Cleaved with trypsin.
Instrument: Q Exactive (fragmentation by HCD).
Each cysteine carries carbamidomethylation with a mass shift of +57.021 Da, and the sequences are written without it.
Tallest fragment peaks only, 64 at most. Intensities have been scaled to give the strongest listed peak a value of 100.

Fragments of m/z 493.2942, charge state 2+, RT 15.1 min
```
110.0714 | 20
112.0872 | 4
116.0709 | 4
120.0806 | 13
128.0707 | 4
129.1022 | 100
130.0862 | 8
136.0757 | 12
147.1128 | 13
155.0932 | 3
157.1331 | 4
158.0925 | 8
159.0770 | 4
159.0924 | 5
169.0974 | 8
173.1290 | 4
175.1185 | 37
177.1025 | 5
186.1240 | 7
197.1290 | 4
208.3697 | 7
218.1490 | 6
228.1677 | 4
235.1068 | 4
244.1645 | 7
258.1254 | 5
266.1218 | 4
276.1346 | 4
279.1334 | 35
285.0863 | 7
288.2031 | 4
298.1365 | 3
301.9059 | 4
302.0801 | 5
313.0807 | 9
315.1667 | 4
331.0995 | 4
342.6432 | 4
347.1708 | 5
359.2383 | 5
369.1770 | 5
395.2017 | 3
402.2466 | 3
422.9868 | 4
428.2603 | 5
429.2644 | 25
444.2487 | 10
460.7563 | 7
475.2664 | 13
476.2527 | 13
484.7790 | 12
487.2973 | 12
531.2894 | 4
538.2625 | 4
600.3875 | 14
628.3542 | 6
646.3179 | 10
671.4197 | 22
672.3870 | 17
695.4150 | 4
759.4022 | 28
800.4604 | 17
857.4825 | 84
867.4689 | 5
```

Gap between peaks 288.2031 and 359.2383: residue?
A difference of 71.0352 is observed; it matches alanine (A), residue mass 71.0371.

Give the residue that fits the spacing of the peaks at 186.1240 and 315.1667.
gap=129.0427; residue=glutamate (E); residue mass=129.0426

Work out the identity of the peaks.
175.1185: y1 +R; 288.2031: y2 +L; 359.2383: y3 +A; 487.2973: y4 +Q; 600.3875: y5 +L; 671.4197: y6 +A; 800.4604: y7 +E; 857.4825: y8 +G; 186.1240: b2 +KG; 315.1667: b3 +E; 158.0925: y1-NH3; 169.0974: b2-NH3; 298.1365: b3-NH3; 369.1770: b4-NH3; 484.7790: precursor-NH3++; 112.0872: immonium R-NH3

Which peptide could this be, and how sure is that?
KGEALQALR 0.99